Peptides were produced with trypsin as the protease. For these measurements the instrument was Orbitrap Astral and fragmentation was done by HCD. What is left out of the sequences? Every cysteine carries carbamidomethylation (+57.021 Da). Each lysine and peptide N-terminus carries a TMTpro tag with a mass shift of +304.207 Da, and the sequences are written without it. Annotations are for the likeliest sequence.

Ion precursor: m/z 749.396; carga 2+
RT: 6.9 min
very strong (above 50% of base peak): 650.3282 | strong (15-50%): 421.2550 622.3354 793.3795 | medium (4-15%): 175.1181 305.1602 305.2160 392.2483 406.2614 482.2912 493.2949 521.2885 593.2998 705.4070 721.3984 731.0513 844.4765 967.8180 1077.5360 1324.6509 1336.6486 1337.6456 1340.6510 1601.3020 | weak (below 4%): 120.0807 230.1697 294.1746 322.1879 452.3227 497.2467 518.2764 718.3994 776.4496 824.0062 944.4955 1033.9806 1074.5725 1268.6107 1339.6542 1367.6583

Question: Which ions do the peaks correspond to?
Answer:
120.0807  immonium F
175.1181  y1
305.1602  y2-17
305.2160  whole tag
322.1879  y2
406.2614  b1
421.2550  y3
518.2764  y4-18
593.2998  y5
705.4070  b4
776.4496  b5
793.3795  y7
944.4955  b7-18
1077.5360  b8

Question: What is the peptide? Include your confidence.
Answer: TLADAEGDVFR, probability 99%

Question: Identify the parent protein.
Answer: Methylmalonate-semialdehyde/malonate-semialdehyde dehydrogenase [acylating], mitochondrial (ALDH6A1, Q02252), residues 130 to 140.

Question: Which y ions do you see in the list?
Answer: y1, y2, y3, y5 and y7.

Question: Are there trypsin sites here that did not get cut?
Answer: Missed sites: 0.

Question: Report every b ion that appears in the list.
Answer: b1, b4, b5 and b8.